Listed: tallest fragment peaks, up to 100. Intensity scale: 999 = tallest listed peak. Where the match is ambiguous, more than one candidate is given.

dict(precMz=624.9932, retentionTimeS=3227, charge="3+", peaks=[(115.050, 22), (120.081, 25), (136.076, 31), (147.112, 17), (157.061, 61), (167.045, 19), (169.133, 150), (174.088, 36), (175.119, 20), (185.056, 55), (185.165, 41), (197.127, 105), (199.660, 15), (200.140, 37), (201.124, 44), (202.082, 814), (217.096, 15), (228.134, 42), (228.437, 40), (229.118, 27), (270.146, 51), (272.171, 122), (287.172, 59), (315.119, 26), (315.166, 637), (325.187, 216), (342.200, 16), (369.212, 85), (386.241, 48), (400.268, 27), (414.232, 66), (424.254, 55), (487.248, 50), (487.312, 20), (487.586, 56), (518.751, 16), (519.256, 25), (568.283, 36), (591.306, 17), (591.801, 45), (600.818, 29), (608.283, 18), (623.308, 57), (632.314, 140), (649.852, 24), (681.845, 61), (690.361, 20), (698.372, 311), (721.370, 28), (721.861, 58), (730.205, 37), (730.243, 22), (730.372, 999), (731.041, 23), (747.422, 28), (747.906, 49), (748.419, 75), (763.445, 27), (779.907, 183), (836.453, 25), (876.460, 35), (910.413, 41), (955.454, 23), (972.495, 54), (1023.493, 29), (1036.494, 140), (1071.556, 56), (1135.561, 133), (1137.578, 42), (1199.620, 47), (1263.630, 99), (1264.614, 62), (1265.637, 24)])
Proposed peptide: SNLVPVQVC(+57.02)EM(+15.99)LSKPR - firm
Molecular formula: C79H137N23O25S2
Calculated mass: 1871.9597 Da
Mass error: -1.1 ppm
Bond coverage: 12 of 15
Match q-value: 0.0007
Observed mass: 1871.958 Da
Stretches of unproven order: S1-N2, M11-S13
Fragment matches:
int VP-CO: 169.133
a2: 174.088
y1: 175.119
b2-NH3: 185.056
int VP: 197.127
int NL-CO: 200.140
int LS: 201.124
b2: 202.082
int NL: 228.134
y2: 272.171
a3: 287.172
b3: 315.166
int PVQ: 325.187
a4: 386.241
y3: 400.268
b4: 414.232
int NLVP: 424.254
y8^2+: 518.751
y9^2+: 568.283
y10-H2O^2+: 623.308
y10^2+: 632.314
y11-CH4SO^2+: 649.852
y11^2+: 681.845
y12-CH4SO^2+: 698.372
y12-H2O^2+: 721.370
y12-NH3^2+: 721.861
y12^2+: 730.372
y6: 747.422
y13-CH4SO^2+: 747.906
y13^2+: 779.907
y14^2+: 836.453
y7: 876.460
y8-CH4SO: 972.495
y8: 1036.494
y9-CH4SO: 1071.556
y9: 1135.561
y10-CH4SO: 1199.620
y10: 1263.630

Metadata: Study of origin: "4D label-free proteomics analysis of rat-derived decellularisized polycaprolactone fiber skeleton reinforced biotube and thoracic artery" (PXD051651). Species: Rattus norvegicus. Experimental condition: material: decellularized polycaprolactone fiber reinforced biotube. Digestion was done with trypsin. Spectra were acquired by HCD fragmentation; the instrument was Orbitrap Fusion.